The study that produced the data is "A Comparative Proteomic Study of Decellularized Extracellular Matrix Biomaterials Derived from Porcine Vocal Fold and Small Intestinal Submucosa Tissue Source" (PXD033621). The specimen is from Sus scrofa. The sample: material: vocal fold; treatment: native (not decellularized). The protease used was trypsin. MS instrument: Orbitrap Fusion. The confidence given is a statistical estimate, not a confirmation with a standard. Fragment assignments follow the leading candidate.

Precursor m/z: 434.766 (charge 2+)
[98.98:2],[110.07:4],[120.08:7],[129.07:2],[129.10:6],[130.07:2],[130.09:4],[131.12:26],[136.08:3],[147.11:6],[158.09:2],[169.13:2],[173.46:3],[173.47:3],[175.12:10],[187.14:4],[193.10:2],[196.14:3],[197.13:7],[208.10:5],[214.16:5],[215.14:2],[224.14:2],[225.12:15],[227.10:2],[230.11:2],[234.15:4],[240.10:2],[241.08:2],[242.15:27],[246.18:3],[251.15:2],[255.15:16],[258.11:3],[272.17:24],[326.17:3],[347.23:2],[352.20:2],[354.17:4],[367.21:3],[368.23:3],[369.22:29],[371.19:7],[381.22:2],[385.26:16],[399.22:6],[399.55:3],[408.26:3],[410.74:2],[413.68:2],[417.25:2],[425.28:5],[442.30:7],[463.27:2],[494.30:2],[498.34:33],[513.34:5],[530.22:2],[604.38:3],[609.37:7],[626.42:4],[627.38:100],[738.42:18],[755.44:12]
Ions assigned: 175.12 -> y1 +R; 272.17 -> y2 +P; 385.26 -> y3 +L; 498.34 -> y4 +I; 627.38 -> y5 +E; 755.44 -> y6 +Q; 242.15 -> b2 +LQ; 371.19 -> b3 +E; 158.09 -> y1-NH3; 255.15 -> y2-NH3; 368.23 -> y3-NH3; 609.37 -> y5-H2O; 738.42 -> y6-NH3; 369.22 -> y6-H2O²⁺; 224.14 -> b2-H2O; 225.12 -> b2-NH3; 354.17 -> b3-NH3; 214.16 -> a2; 230.11 -> int QE-CO; 240.10 -> int QE-H2O; 258.11 -> int QE
Likeliest peptide: LQEILPR
Assignment confidence: very high
Mods: none | Molecular formula: C39H69N11O11 | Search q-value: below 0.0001 | Precursor neutral mass: 867.517 Da | Order not shown by the fragments: none